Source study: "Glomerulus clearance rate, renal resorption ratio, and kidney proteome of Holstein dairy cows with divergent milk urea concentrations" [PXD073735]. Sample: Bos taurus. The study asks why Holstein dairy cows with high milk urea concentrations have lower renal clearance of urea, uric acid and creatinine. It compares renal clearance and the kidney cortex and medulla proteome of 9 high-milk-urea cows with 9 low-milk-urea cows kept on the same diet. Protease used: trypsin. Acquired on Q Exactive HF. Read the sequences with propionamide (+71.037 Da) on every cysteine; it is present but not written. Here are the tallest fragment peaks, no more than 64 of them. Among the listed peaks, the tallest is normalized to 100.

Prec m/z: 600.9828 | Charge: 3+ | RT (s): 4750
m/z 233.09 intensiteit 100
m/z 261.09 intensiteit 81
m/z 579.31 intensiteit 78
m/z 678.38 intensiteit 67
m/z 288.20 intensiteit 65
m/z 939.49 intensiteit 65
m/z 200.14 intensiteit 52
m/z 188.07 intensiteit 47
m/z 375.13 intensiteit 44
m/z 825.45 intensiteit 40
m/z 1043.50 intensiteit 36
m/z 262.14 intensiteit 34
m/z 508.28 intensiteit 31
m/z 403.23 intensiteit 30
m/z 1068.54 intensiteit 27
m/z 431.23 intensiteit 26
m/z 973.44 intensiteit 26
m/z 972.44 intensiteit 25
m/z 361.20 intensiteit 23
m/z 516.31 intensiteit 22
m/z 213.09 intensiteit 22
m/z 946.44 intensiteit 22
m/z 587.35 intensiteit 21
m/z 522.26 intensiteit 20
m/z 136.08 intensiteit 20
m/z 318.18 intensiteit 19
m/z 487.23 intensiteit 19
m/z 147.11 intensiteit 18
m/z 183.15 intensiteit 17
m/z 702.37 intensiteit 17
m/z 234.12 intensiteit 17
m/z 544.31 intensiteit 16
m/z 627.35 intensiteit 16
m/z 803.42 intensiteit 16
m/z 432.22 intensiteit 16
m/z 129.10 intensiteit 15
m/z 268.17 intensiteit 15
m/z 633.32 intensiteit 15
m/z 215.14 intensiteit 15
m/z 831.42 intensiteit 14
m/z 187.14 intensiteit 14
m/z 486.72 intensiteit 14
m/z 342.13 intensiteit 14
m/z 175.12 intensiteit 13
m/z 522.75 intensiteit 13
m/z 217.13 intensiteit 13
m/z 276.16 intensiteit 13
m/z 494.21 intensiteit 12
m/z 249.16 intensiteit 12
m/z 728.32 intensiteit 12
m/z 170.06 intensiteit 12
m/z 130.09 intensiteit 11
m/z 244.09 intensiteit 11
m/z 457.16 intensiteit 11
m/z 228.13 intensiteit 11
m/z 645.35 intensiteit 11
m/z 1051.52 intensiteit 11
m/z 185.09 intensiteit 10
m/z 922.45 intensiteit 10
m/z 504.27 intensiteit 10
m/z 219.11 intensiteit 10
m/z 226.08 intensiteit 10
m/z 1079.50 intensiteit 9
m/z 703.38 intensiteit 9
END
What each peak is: 175.12 -> y(1), 288.20 -> y(2), 403.23 -> y(3), 516.31 -> y(4), 587.35 -> y(5), 702.37 -> y(6), 831.42 -> y(7), 946.44 -> y(8), 1043.50 -> y(9), 522.26 -> y(9)^2, 215.14 -> b(2), 645.35 -> b(6), 627.35 -> b(6)-H2O, 187.14 -> a(2), 268.17 -> PIG internal, 342.13 -> PDE internal, 431.23 -> PIGY internal, 457.16 -> PDED internal, 544.31 -> PIGYI internal, 136.08 -> Imm-Y
Possible peptides: {"LTPIGYIPDEDALDLR": "99%"}
Modified residues: none
Molecular formula: C81H129N19O27
Error: -2.2 ppm
Share of listed intensity explained: 27%
Bonds covered: 11 of 15
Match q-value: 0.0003
Protein match: Phosphoenolpyruvate carboxykinase, cytosolic [GTP] (PCK1, F1N1Z7)
Residues: 552-567
Organism: Bos taurus